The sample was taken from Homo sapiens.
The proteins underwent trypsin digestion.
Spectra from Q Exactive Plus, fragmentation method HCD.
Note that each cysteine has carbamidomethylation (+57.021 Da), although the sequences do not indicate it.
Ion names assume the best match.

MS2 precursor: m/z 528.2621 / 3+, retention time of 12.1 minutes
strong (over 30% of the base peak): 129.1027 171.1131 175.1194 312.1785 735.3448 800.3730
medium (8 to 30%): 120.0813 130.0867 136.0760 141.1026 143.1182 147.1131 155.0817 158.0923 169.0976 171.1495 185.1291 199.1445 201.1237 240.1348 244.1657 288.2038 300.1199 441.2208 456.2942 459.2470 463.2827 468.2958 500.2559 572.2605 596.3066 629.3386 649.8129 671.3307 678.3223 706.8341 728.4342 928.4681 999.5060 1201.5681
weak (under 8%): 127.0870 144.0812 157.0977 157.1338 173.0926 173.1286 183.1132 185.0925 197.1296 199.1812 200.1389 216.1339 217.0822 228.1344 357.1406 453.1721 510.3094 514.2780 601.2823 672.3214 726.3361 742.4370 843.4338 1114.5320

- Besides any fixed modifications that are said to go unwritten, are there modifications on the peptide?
  Nope.

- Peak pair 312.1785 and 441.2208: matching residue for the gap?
  Gap 129.0423: glutamate (E), residue mass 129.0426.

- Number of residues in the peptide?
  Length: 15 residues.

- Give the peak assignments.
  y1	175.1194
y2	312.1785
y3	441.2208
y4	572.2605
y5	671.3307
y6	800.3730
y7	928.4681
y8	999.5060
y8^2	500.2559
y9	1114.5320
y10	1201.5681
y10^2	601.2823
y11^2	649.8129
y12^2	678.3223
y13^2	706.8341
y14^2	735.3448
b2	171.1131
b3	228.1344
y1-NH3	158.0923
y14-H2O^2	726.3361
a2	143.1182
a3	200.1389
int GP-CO	127.0870
int GP	155.0817
int PS-CO	157.0977
int PS	185.0925
int PSD	300.1199
int GPSD	357.1406

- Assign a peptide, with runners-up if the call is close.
  LGGGPSDAKEVMEHR
Reliability: 99%

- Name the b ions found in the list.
  b2 and b3.

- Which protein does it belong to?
  RAC-beta serine/threonine-protein kinase (AKT2, P31751), residues 393 to 407.